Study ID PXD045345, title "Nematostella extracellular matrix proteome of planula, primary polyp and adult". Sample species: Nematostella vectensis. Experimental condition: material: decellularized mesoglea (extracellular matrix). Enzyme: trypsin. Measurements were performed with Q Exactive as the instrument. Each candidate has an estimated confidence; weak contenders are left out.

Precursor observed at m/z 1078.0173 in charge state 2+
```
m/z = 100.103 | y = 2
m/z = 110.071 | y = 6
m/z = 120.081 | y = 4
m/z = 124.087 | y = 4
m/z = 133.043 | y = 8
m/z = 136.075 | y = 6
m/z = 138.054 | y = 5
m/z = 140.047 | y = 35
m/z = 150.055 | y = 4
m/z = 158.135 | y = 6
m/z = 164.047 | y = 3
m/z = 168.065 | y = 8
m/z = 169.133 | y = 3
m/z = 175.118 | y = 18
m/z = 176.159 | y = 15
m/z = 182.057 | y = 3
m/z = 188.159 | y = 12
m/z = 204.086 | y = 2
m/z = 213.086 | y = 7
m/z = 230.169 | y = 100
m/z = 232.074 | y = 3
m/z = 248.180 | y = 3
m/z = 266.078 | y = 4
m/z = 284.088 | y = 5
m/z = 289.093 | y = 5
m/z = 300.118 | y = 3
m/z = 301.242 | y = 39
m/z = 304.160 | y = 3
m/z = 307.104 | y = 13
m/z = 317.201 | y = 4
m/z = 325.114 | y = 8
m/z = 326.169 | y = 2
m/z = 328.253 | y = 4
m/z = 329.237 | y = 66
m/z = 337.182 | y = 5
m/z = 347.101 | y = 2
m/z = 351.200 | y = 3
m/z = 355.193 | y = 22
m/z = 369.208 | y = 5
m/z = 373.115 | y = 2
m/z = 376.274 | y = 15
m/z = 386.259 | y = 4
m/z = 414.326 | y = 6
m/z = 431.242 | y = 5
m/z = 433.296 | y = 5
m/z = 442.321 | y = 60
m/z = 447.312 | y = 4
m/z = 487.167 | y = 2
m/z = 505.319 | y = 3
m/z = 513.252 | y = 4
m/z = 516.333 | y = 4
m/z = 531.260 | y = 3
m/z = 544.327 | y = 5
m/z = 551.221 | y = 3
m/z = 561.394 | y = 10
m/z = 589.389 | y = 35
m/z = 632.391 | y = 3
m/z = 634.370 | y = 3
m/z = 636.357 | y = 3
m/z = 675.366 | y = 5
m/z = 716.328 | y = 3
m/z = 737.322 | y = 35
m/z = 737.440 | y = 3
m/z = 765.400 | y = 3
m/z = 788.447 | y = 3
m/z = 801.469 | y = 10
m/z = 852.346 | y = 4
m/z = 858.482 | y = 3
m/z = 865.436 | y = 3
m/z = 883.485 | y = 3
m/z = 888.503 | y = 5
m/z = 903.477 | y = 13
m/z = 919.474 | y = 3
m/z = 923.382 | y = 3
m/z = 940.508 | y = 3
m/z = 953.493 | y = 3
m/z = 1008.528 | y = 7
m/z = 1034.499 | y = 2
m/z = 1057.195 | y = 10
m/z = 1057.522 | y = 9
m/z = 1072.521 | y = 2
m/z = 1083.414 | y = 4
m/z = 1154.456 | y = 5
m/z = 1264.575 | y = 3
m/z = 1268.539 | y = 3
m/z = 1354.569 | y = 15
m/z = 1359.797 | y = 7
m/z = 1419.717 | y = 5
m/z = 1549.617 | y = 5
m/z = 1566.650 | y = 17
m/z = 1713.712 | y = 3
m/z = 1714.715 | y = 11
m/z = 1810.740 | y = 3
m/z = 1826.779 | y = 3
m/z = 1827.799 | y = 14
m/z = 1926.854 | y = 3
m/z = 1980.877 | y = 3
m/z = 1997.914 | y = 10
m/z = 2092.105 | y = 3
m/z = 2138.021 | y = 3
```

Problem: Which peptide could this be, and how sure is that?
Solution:
* [TMT6plex]-VLFPDSIAC[Carbamidomethyl]ADSVSC[Carbamidomethyl]ER: 99%

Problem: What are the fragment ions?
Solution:
| m/z | ion |
|---|---|
| 175.118 | y1 |
| 304.160 | y2 |
| 551.221 | y4 |
| 737.322 | y6 |
| 852.346 | y7 |
| 923.382 | y8 |
| 1083.414 | y9 |
| 1154.456 | y10 |
| 1354.569 | y12 |
| 1566.650 | y14 |
| 1713.712 | y15 |
| 329.237 | b1 |
| 442.321 | b2 |
| 589.389 | b3 |
| 801.469 | b5 |
| 888.503 | b6 |
| 1549.617 | y14-NH3 |
| 301.242 | a1 |
| 414.326 | a2 |
| 561.394 | a3 |
| 300.118 | int PDS |
| 347.101 | int C[Carbamidomethyl]AD |
| 120.081 | imm. F |
| 133.043 | imm. C(cam) |
| 230.169 | intact tag |

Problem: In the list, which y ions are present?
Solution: y1, y2, y4, y6, y7, y8, y9, y10, y12, y14 and y15.

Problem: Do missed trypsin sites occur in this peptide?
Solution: Count: 0.

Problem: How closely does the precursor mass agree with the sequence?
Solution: Theoretical m/z = 1078.0217, thus error = -4.1 ppm.

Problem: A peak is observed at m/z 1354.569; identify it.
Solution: m/z 1354.569 = y12; the last 12 residues (SIACADSVSCER), charge 1+.